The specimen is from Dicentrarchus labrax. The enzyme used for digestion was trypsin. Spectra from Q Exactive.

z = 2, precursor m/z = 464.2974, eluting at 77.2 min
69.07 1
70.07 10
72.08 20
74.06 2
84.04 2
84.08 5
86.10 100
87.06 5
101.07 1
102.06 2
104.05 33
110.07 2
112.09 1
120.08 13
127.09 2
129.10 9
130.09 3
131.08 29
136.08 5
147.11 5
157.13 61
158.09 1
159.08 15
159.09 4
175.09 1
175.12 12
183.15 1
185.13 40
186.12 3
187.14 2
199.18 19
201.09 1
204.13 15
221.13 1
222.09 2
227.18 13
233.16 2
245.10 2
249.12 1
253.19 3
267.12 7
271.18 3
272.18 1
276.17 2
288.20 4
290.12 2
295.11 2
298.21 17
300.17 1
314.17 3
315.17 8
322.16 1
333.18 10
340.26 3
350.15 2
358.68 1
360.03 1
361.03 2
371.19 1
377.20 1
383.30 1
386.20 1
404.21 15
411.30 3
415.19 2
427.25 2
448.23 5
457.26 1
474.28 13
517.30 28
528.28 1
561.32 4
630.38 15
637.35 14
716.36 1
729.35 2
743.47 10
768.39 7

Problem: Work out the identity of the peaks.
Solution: 147.11 is y1 | 204.13 is y2 | 333.18 is y3 | 404.21 is y4 | 517.30 is y5 | 630.38 is y6 | 743.47 is y7 | 185.13 is b2 | 298.21 is b3 | 411.30 is b4 | 129.10 is y1-H2O | 130.09 is y1-NH3 | 186.12 is y2-H2O | 315.17 is y3-H2O | 386.20 is y4-H2O | 157.13 is a2 | 383.30 is a4 | 199.18 is internal LL-CO | 201.09 is internal AE | 227.18 is internal LL | 314.17 is internal LAE | 340.26 is internal LLI | 371.19 is internal LAEG | 427.25 is internal ILAE | 84.04 is Imm-E-H2O | 84.08 is Imm-K-NH3 | 86.10 is Imm-L/I | 102.06 is Imm-E

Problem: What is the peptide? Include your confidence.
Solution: ALLILAEGK
Conf.: near certain, 98%
Probable co-eluting peptide: SAMYWLR (2+, m/z 463.73): 159.08 is b2 | 175.12 is y1 | 288.20 is y2 | 290.12 is b3 | 474.28 is y3 | 637.35 is y4 | 768.39 is y5